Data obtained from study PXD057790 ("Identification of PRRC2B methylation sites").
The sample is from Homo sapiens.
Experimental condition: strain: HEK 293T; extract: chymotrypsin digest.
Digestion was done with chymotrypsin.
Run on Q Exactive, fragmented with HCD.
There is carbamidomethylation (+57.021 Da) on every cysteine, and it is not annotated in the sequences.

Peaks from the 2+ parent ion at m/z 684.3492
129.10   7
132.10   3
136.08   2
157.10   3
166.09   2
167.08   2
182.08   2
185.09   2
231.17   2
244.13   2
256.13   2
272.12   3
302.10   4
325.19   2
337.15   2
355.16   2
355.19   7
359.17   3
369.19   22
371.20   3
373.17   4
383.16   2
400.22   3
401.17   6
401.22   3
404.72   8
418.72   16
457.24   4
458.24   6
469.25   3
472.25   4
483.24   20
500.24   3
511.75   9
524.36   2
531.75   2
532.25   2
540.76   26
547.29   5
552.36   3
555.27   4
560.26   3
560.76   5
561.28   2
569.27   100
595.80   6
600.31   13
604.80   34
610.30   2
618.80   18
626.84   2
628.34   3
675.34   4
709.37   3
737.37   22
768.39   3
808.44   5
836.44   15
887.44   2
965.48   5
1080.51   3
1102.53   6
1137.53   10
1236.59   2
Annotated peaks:
132.10,y1
231.17,y2
768.39,y7
626.84,y11^2
359.17,b3
600.31,b5
737.37,b6
369.19,b6^2
836.44,b7
418.72,b7^2
965.48,b8
483.24,b8^2
1080.51,b9
540.76,b9^2
1137.53,b10
569.27,b10^2
1236.59,b11
618.80,b11^2
531.75,b9-H2O^2
560.26,b10-H2O^2
560.76,b10-NH3^2
709.37,a6
808.44,a7
675.34,parent-H2O^2
129.10,int(GV-CO)
157.10,int(GV)
272.12,int(DGV)
302.10,int(EDG)
401.17,int(VEDG)
532.25,b9-H2O^2 13C
Plausible peptides:
  DSRLQHVEDGVL - 99%
Mods: none | Precursor mass error: -0.2 ppm | Intensity explained: 69% | Protein's organism: Homo sapiens | Observed mass: 1366.684 Da | Order taken from the database: S2-R3, L4-Q5